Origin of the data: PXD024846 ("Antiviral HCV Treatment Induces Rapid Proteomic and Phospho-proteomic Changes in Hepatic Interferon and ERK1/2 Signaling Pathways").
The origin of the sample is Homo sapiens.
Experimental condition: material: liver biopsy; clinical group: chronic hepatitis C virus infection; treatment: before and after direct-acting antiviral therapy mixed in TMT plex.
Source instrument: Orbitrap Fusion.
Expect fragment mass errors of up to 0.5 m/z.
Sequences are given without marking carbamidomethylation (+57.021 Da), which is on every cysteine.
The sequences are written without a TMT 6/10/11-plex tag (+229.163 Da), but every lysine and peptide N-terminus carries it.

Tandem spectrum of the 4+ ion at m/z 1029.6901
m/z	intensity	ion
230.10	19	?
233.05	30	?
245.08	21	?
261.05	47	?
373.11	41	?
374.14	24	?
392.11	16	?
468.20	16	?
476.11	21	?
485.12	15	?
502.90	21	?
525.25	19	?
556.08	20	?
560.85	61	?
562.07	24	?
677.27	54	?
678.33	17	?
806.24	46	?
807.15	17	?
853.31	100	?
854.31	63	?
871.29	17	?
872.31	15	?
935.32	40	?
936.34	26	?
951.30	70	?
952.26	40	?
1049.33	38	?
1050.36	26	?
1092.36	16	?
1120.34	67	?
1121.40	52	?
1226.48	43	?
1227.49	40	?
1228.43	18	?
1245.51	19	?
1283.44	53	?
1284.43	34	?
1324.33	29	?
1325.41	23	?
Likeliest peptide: no peptide assigned
Precursor neutral mass: 4114.731 Da